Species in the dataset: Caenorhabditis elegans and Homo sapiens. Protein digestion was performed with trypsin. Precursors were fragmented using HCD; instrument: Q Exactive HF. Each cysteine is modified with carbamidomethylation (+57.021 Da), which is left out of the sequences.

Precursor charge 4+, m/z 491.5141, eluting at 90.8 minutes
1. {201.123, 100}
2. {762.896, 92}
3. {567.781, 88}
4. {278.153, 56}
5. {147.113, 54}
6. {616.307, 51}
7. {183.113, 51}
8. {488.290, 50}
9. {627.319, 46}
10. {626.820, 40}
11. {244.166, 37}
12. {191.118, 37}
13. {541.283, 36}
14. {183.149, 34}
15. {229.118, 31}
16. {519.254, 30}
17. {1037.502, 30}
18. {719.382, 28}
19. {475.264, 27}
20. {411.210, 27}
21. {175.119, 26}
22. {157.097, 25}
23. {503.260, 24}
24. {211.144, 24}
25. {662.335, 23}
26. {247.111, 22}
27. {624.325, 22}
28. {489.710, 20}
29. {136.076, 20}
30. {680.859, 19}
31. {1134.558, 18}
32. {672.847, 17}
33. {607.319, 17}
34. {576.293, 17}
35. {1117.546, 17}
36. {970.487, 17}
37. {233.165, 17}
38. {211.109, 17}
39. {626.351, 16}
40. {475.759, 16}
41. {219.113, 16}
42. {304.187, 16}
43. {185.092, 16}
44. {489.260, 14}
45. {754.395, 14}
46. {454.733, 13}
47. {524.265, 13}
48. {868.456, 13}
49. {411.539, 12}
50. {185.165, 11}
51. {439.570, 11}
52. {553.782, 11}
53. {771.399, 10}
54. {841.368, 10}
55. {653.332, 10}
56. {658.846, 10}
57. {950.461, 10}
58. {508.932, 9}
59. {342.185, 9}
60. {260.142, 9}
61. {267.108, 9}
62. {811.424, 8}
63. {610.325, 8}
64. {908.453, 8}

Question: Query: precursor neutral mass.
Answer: 1962.027 Da, obtained as 4 × (m/z − 1.00728).

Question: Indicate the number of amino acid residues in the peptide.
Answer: 17 residues in total.

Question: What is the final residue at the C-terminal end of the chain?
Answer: Lysine (K)

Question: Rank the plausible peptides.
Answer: EVLPSGELRVEHEPIMK [confident, 99%]

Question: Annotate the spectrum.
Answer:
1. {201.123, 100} a2
2. {762.896, 92} y13^2
3. {567.781, 88} none
4. {278.153, 56} y2
5. {147.113, 54} y1
6. {616.307, 51} none
7. {183.113, 51} none
8. {488.290, 50} y4
9. {627.319, 46} none
10. {626.820, 40} none
11. {244.166, 37} none
12. {191.118, 37} none
13. {541.283, 36} y14^3
14. {183.149, 34} none
15. {229.118, 31} b2
16. {519.254, 30} none
17. {1037.502, 30} none
18. {719.382, 28} y12^2
19. {475.264, 27} none
20. {411.210, 27} none
21. {175.119, 26} none
22. {157.097, 25} none
23. {503.260, 24} none
24. {211.144, 24} none
25. {662.335, 23} none
26. {247.111, 22} none
27. {624.325, 22} none
28. {489.710, 20} none
29. {136.076, 20} none
30. {680.859, 19} none
31. {1134.558, 18} none
32. {672.847, 17} none
33. {607.319, 17} none
34. {576.293, 17} none
35. {1117.546, 17} none
36. {970.487, 17} none
37. {233.165, 17} none
38. {211.109, 17} b2-H2O
39. {626.351, 16} y10^2
40. {475.759, 16} none
41. {219.113, 16} none
42. {304.187, 16} none
43. {185.092, 16} none
44. {489.260, 14} none
45. {754.395, 14} y6
46. {454.733, 13} none
47. {524.265, 13} none
48. {868.456, 13} none
49. {411.539, 12} none
50. {185.165, 11} none
51. {439.570, 11} none
52. {553.782, 11} none
53. {771.399, 10} none
54. {841.368, 10} none
55. {653.332, 10} none
56. {658.846, 10} none
57. {950.461, 10} none
58. {508.932, 9} y13^3
59. {342.185, 9} int(PIM)
60. {260.142, 9} y2-H2O
61. {267.108, 9} none
62. {811.424, 8} y14^2
63. {610.325, 8} none
64. {908.453, 8} none

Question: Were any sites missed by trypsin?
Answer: 1: after R9.

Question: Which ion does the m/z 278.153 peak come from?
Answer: The peak at m/z 278.153 comes from y2, that is, the last 2 residues (MK), charge 1+.

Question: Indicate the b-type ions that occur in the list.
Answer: b2.

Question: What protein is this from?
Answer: Mitochondrial import inner membrane translocase subunit Tim21 (CELE_F32A11.1, O62198, Caenorhabditis elegans), residues 89 to 105.